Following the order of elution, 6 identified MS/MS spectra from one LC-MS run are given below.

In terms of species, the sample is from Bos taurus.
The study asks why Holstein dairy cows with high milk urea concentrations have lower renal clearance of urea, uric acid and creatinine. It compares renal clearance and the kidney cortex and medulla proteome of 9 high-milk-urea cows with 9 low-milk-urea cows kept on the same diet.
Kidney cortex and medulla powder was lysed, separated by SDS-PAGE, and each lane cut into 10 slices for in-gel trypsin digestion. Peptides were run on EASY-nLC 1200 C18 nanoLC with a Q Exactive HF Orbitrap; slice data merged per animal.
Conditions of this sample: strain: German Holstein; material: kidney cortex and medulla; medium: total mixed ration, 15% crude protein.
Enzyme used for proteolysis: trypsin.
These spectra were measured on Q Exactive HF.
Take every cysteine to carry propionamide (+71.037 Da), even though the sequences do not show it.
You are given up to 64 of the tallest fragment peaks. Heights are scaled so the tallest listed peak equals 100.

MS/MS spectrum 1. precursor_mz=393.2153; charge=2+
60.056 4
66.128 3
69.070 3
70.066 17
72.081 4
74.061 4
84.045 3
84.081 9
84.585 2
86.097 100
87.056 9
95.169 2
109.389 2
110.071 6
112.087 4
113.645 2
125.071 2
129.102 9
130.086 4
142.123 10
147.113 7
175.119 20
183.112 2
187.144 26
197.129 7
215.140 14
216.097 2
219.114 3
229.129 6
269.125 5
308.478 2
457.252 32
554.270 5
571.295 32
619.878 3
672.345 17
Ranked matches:
* ITNPNAR [90%]
Molecular formula: C32H56N12O11; Intensity explained: 77%; Taxon: Bos taurus; Precursor neutral mass: 784.416 Da; Stretches of unproven order: P4-A6
Explained peaks: {"y1": 175.12, "y4": 457.25, "y4^2": 229.13, "y5": 571.30, "y6": 672.35, "b2": 215.14, "y5-NH3": 554.27, "b2-H2O": 197.13, "a2": 187.14, "internal TN": 216.10, "Imm-P": 70.07, "Imm-T": 74.06, "Imm-L/I": 86.10, "Imm-N": 87.06, "Imm-R-NH3": 112.09}

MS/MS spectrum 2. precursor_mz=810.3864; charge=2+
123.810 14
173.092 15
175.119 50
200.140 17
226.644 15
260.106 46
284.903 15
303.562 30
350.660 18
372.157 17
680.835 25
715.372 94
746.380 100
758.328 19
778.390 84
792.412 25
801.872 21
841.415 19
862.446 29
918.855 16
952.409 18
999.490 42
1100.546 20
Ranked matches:
* MQIM(ox)THFPGAISDR [90%]
Molecular formula: C69H110N20O21S2; Intensity explained: 57%; Taxon: Bos taurus; Precursor neutral mass: 1618.758 Da; Stretches of unproven order: M1-Q2, I3-M4, P8-D13
Explained peaks: {"y1": 175.12, "y7": 715.37, "y8": 862.45, "y9": 999.49, "y10": 1100.55, "y12^2": 680.84, "b2": 260.11, "b6": 758.33, "prec-CH4SO^2": 778.39, "prec-NH3^2": 801.87}

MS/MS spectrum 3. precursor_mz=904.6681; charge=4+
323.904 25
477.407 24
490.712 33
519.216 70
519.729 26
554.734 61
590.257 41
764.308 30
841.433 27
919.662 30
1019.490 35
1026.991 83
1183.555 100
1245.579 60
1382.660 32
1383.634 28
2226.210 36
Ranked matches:
* HQQEQEAEGAAAPTDPEMVTLHPEPSSTMGQVGR [90%]
Molecular formula: C149H235N45O56S2; Intensity explained: 61%; Taxon: Bos taurus; Precursor neutral mass: 3614.643 Da; Stretches of unproven order: H1-G9, P13-D15, P16-H22, P23-E24, P25-R34
Explained peaks: {"y10": 1019.49, "y12": 1245.58, "y19^2": 1026.99, "y22^2": 1183.56, "b9^2": 519.22, "b10^2": 554.73, "b11^2": 590.26}

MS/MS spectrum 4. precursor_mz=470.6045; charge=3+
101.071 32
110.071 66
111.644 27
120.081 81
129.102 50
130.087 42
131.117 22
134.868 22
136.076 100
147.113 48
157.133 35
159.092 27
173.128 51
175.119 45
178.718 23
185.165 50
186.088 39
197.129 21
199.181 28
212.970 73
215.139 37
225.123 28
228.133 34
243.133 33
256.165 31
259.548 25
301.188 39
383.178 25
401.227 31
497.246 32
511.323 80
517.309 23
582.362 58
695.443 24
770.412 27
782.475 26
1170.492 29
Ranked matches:
* GQLEISSLAPLGPK [99%]
Molecular formula: C63H108N16O20; Intensity explained: 32%; Precursor neutral mass: 1408.792 Da; Stretches of unproven order: G1-Q2, L3-S6, P10-L11, G12-P13
Explained peaks: {"y1": 147.11, "y3": 301.19, "y5": 511.32, "y5^2": 256.17, "y6": 582.36, "y7": 695.44, "y8": 782.48, "b2": 186.09, "y1-H2O": 129.10, "y1-NH3": 130.09, "Imm-Q": 101.07}

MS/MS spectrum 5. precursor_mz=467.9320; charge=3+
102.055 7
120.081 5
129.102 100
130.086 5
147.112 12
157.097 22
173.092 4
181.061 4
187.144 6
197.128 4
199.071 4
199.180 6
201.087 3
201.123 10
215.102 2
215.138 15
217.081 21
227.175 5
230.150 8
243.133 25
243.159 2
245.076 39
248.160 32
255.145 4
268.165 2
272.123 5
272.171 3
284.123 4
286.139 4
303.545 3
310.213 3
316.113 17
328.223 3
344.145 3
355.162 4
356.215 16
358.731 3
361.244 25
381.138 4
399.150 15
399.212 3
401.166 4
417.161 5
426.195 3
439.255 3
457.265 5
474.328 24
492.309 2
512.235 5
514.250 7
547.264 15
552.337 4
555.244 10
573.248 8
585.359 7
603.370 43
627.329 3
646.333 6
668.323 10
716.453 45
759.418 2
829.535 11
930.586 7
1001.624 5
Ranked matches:
* GVDEATIIEILTK [99%]
Molecular formula: C62H108N14O22; Intensity explained: 83%; Precursor neutral mass: 1400.774 Da; Stretches of unproven order: G1-V2
Explained peaks: {"y1": 147.11, "y2": 248.16, "y3": 361.24, "y4": 474.33, "y5": 603.37, "y6": 716.45, "y6^2": 358.73, "y7": 829.54, "y8": 930.59, "y9": 1001.62, "b2": 157.10, "b3": 272.12, "b4": 401.17, "b6": 573.25, "y1-NH3": 130.09, "y2-H2O": 230.15, "y5-H2O": 585.36, "y9-H2O^2": 492.31, "b6-H2O": 555.24, "b7-H2O": 668.32, "a2": 129.10, "internal AT": 173.09, "internal TI-CO": 187.14, "internal TI-H2O": 197.13, "internal II-CO": 199.18, "internal EA": 201.09, "internal VD": 215.10, "internal TI": 215.14, "internal DE-CO": 217.08, "internal II": 227.18, "internal IE": 243.13, "internal DE": 245.08, "internal TII-H2O": 310.21, "internal DEA": 316.11, "internal TII": 328.22, "internal VDE": 344.15, "internal IIE": 356.22, "internal DEAT": 417.16, "internal TIIE": 457.27, "Imm-E": 102.06}

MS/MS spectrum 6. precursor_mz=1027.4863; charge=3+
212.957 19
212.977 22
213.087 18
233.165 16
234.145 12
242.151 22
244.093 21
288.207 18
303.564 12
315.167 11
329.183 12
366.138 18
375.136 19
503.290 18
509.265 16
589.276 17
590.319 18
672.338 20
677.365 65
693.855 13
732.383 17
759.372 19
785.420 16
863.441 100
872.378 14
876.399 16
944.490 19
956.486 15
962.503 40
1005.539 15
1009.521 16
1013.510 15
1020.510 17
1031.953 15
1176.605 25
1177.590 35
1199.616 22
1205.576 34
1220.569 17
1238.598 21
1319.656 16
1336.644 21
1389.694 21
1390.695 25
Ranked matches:
* VNTLSQELHSEFMEVMNEVWSSSQIR [90%]
Molecular formula: C132H206N36O45S2; Intensity explained: 43%; Precursor neutral mass: 3079.437 Da; Stretches of unproven order: V1-T3, L4-E11, F12-V15, N17-E18, S23-Q24, I25-R26
Explained peaks: {"y2": 288.21, "y4": 503.29, "y5": 590.32, "y6": 677.37, "y7": 863.44, "y8": 962.50, "y10": 1205.58, "y11": 1336.64, "b3": 315.17, "b11": 1238.60, "y8-H2O": 944.49, "b11-H2O": 1220.57, "internal NTL": 329.18, "internal MNE": 375.14}